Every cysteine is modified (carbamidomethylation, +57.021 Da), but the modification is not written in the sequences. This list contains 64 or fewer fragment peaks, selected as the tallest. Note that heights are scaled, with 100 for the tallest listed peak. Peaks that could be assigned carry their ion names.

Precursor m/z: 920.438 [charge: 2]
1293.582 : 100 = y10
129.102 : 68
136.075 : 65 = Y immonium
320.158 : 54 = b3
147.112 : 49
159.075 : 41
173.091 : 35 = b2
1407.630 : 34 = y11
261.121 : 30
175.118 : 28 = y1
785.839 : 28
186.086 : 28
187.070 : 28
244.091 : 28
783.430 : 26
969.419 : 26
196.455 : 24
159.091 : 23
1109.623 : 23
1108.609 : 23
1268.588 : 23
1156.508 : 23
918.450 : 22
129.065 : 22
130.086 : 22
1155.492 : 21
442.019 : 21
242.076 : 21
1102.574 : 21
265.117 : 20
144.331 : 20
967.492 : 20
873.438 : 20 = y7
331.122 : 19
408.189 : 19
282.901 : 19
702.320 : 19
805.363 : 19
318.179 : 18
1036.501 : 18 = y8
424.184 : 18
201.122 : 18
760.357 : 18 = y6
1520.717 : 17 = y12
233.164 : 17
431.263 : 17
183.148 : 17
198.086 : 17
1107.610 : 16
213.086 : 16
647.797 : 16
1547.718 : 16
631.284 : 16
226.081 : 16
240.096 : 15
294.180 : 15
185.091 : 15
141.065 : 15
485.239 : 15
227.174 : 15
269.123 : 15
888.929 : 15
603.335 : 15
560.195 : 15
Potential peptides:
1) TAFINPCYLQAEQER, 99%
Modified residues: only the fixed ones
Formula: C80H122N22O26S
Theoretical neutral mass: 1838.8621 Da
Matched intensity: 25%
Cleavages seen: 8 of 14
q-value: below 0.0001
Source protein: Large ribosomal subunit protein mL44 (MRPL44, A0A671XLD1)
Measured neutral mass: 1838.861 Da
Order taken from the database: T1-A2, P6-C7, Q10-E14

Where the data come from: This sample is of Sparus aurata origin. Recorded for this sample: material: skin mucus; treatment: hypoxia. The proteins were cleaved with trypsin. Measurements were performed with Q Exactive as the instrument.